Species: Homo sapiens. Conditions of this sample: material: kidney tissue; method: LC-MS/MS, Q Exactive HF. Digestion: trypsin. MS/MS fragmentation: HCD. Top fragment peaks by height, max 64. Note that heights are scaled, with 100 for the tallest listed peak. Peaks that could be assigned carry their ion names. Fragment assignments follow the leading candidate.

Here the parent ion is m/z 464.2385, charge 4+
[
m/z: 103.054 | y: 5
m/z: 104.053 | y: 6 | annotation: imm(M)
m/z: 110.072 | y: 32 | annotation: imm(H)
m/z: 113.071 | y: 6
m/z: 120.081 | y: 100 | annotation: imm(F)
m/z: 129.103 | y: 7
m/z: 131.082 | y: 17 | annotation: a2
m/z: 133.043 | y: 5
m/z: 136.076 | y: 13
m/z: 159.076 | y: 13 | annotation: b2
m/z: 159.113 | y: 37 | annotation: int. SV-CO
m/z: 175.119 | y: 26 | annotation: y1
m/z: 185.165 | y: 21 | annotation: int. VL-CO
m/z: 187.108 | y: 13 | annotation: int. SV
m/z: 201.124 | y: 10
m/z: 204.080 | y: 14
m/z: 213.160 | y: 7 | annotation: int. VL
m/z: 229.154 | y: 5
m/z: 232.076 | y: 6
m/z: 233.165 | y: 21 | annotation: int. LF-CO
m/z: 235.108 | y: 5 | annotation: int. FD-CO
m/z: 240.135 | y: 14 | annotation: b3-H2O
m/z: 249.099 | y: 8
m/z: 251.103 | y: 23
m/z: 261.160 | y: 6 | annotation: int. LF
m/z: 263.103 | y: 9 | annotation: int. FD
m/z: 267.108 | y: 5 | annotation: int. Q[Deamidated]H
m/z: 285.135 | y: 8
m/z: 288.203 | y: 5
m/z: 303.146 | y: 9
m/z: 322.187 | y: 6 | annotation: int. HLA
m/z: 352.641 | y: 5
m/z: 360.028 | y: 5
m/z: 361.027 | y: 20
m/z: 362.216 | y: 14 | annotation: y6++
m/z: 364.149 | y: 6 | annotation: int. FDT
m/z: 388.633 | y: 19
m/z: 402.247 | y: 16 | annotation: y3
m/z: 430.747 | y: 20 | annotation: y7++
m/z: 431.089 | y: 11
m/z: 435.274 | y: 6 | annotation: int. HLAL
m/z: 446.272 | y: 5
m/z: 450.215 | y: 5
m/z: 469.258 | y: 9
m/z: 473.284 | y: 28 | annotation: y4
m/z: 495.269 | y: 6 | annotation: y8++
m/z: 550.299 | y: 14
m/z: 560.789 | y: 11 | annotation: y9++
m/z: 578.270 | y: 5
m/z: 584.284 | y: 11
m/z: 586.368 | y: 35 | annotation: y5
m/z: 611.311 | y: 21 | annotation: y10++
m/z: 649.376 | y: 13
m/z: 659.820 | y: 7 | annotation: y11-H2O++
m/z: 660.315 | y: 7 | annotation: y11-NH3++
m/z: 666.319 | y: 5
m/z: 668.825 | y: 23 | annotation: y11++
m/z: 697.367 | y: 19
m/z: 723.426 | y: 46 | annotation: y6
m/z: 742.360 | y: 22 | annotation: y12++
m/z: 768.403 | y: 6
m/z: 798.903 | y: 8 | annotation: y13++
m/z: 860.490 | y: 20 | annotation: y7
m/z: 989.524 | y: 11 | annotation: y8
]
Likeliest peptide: ASVLFDTMQ[Deamidated]HHLALNR
Assignment confidence: 99%
Modified residues: deamidation on Q9
Calculated mass: 1852.9254 Da
Mass error: -0.3 ppm
Explained intensity: 70%
Backbone bonds with an ion: 13 of 15
Protein match: Microtubule-associated protein 1B (MAP1B, P46821)